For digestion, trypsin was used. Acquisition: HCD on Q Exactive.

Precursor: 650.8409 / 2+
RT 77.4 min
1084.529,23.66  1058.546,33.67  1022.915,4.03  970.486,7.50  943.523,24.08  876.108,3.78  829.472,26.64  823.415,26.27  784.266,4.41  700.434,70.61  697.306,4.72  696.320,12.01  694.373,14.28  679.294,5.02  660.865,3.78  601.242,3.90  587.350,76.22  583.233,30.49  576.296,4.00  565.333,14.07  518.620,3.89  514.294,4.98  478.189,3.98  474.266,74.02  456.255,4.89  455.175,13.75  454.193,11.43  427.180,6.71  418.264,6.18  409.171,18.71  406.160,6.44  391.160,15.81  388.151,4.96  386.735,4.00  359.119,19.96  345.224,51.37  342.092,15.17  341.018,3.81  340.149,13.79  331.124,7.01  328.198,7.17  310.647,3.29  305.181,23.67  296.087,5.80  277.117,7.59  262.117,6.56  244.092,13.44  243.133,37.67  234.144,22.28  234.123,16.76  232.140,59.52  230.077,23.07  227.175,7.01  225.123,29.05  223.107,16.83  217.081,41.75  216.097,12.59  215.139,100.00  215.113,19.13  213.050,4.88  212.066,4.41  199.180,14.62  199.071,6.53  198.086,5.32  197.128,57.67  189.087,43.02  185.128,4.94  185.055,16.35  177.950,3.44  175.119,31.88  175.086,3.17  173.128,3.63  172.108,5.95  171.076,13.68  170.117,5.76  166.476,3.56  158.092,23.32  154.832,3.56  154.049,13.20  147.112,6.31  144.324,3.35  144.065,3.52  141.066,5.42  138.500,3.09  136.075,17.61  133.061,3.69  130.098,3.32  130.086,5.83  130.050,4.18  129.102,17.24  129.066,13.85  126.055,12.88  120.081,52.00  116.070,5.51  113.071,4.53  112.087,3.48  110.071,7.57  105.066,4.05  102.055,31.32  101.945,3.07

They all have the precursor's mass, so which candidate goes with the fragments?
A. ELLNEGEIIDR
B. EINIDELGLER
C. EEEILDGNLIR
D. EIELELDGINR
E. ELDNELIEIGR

ELDNELIEIGR, candidate E.

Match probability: 99%
Ion assignments:
  175.119 y1 +R
  232.140 y2 +G
  345.224 y3 +I
  474.266 y4 +E
  587.350 y5 +I
  700.434 y6 +L
  829.472 y7 +E
  943.523 y8 +N
  1058.546 y9 +D
  243.133 b2 +EL
  601.242 b5 +DNE
  158.092 y1-NH3
  215.113 y2-NH3
  328.198 y3-NH3
  456.255 y4-H2O
  225.123 b2-H2O
  340.149 b3-H2O
  454.193 b4-H2O
  455.175 b4-NH3
  583.233 b5-H2O
  696.320 b6-H2O
  697.306 b6-NH3
  102.055 a1
  215.139 a2
  199.180 internal-LI-CO
  216.097 internal-NE-CO
  227.175 internal-LI
  230.077 internal-DN
  244.092 internal-NE
  359.119 internal-DNE
  112.087 immonium R-NH3